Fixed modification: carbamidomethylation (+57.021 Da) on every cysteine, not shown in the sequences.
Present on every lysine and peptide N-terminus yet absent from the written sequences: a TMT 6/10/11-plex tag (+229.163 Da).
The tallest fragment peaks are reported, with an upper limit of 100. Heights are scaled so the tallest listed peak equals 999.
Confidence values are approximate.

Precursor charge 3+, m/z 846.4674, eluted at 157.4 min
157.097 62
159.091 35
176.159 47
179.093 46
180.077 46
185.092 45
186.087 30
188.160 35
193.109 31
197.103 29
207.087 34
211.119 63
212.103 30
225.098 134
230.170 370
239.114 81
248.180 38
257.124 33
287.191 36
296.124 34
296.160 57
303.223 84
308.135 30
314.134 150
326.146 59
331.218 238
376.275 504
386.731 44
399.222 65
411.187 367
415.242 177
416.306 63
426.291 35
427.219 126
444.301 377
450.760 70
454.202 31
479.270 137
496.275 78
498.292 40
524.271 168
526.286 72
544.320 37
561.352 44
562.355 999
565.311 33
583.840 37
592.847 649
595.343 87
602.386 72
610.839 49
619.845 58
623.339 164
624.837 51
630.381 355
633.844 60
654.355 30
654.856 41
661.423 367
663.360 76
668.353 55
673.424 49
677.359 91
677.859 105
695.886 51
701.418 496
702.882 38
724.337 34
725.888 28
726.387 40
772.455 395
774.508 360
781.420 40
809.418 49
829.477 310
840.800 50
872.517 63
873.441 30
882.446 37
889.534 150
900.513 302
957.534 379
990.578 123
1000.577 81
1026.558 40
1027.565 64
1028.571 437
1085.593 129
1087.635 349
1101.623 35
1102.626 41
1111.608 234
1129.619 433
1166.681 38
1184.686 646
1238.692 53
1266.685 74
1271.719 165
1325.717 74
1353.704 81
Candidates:
1. TIWAAGAGATHSPPTDLVWK: 99%
Modified residues: only the fixed ones; Elemental formula: C112[13C]8H183N27[15N]2O31; Calculated mass: 2536.3844 Da; Precursor error: -1.6 ppm; Observed mass: 2536.380 Da
Fragment matches: {"y1": 376.275, "y2": 562.355, "y3": 661.423, "y4": 774.508, "y5": 889.534, "y6": 990.578, "y7": 1087.635, "y7^2+": 544.320, "y8": 1184.686, "y8^2+": 592.847, "y9": 1271.719, "b1": 331.218, "b2": 444.301, "b3": 630.381, "b4": 701.418, "b5": 772.455, "b6": 829.477, "b7": 900.513, "b8": 957.534, "b9": 1028.571, "b10": 1129.619, "b11": 1266.685, "b11^2+": 633.844, "b12": 1353.704, "b12^2+": 677.359, "b13^2+": 725.888, "b16^2+": 882.446, "y8-H2O": 1166.681, "y8-H2O^2+": 583.840, "y10-H2O^2+": 695.886, "b2-H2O": 426.291, "b10-H2O": 1111.608, "b11-H2O^2+": 624.837, "b12-H2O^2+": 668.353, "b16-H2O^2+": 873.441, "a1": 303.223, "a2": 416.306, "a3": 602.386, "a4": 673.424, "a7": 872.517, "a9": 1000.577, "a10": 1101.623, "a12": 1325.717, "precursor-NH3^3+": 840.800, "SP-CO internal": 157.097, "SP internal": 185.092, "GAG internal": 186.087, "HS-CO internal": 197.103, "HS-H2O internal": 207.087, "TH-CO internal": 211.119, "HS internal": 225.098, "TH internal": 239.114, "AGAG internal": 257.124, "PTD-H2O internal": 296.124, "PPT internal": 296.160, "THS-H2O internal": 308.135, "PTD internal": 314.134, "THS internal": 326.146, "PPTD internal": 411.187, "PTDL internal": 427.219, "PPTDL internal": 524.271, "PTDLV internal": 526.286, "PPTDLV internal": 623.339, "imm W": 159.091, "tag ion": 230.170, "b12^2+ M+1": 677.859, "b13^2+ M+1": 726.387, "a10 M+1": 1102.626}

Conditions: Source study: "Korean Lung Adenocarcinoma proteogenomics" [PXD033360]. The sample comes from Homo sapiens. Experimental condition: material: lung tissue; clinical group: never-smoker lung adenocarcinoma without EGFR or ALK alteration; extract: tryptic peptides, high-pH reversed-phase fraction, global proteome; fraction: 19. Proteins were subjected to digestion with trypsin. How were the spectra acquired? On Q Exactive, using HCD.